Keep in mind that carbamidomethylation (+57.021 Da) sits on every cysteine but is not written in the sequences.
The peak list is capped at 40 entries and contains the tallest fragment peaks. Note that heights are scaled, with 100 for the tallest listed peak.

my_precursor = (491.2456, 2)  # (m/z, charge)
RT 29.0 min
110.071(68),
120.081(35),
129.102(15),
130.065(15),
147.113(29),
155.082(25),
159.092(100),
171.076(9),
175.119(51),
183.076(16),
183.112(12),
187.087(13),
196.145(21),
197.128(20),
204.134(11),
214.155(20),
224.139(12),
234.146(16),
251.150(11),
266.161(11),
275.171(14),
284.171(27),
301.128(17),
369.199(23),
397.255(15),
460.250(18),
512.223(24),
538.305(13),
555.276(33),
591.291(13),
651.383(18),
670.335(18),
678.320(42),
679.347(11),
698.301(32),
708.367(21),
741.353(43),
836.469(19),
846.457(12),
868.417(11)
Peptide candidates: {"(pyro)-QAESWLHK": 0.99}
PTMs: cyclisation to pyroglutamate on the N-terminus; Elemental formula: C45H64N12O13; Calculated monoisotopic mass: 980.4716 Da; Precursor mass error: +5.2 ppm; Explained intensity: 33%; Backbone bonds with an ion: 4 of 7; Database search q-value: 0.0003; From protein: Elongation factor Ts, mitochondrial (TSFM, P43896); Residues: 90-97; Residues the ladder does not order: Q1-A2, E3-W5
Annotated peaks:
110.071(68) (H immonium),
120.081(35) (?),
129.102(15) (y1-H2O),
130.065(15) (?),
147.113(29) (y1),
155.082(25) (a2),
159.092(100) (W immonium),
171.076(9) (?),
175.119(51) (?),
183.076(16) (b2),
183.112(12) (?),
187.087(13) (?),
196.145(21) (?),
197.128(20) (?),
204.134(11) (?),
214.155(20) (?),
224.139(12) (?),
234.146(16) (?),
251.150(11) (?),
266.161(11) (y2-H2O),
275.171(14) (?),
284.171(27) (y2),
301.128(17) (?),
369.199(23) (?),
397.255(15) (y3),
460.250(18) (?),
512.223(24) (?),
538.305(13) (?),
555.276(33) (?),
591.291(13) (?),
651.383(18) (?),
670.335(18) (?),
678.320(42) (?),
679.347(11) (?),
698.301(32) (?),
708.367(21) (?),
741.353(43) (?),
836.469(19) (?),
846.457(12) (?),
868.417(11) (?)

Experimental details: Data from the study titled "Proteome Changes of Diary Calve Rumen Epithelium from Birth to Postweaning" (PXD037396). Sample source (organism): Bos taurus. Sample conditions: strain: Holstein; material: rumen epithelium. Digestion: trypsin. Spectra from Q Exactive HF, fragmentation method HCD.